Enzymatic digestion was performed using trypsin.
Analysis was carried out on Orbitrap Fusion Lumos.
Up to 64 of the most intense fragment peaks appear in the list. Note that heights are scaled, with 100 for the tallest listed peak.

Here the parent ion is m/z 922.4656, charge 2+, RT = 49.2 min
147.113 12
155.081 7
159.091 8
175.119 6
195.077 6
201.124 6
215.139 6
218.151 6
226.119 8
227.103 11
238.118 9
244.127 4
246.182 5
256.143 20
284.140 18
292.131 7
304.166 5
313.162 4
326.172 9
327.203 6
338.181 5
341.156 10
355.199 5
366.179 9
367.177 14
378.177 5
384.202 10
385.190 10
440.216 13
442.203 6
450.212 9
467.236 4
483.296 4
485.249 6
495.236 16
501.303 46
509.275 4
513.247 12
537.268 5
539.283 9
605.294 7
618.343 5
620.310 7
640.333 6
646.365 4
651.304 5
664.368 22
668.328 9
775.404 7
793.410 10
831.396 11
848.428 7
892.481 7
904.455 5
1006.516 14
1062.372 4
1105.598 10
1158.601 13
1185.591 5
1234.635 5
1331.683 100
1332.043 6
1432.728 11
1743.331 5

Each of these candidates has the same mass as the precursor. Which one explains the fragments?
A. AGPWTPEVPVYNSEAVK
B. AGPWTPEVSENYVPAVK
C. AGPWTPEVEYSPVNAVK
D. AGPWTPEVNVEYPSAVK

Chosen: D (AGPWTPEVNVEYPSAVK). b and y ions matched in the spectrum: 9 for A, 9 for B, 9 for C and 13 for D.

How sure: high, 99%
Assignments: y1 = 147.11, int GP = 155.08, imm(W) = 159.09, b3 = 226.12, int PE = 227.10, y2 = 246.18, int PW-CO = 256.14, int PW = 284.14, int PEV = 326.17, int PSAV = 355.20, int PWT-H2O = 367.18, int PWT = 385.19, int PEVN = 440.22, y5-H2O = 483.30, a5 = 485.25, b5-H2O = 495.24, y5 = 501.30, b5 = 513.25, int PEVNV = 539.28, y6 = 664.37, int PEVNVE = 668.33, y7-H2O = 775.40, y7 = 793.41, y8 = 892.48, y9 = 1006.52, y10 = 1105.60, y11 = 1234.64, y12 = 1331.68, y13 = 1432.73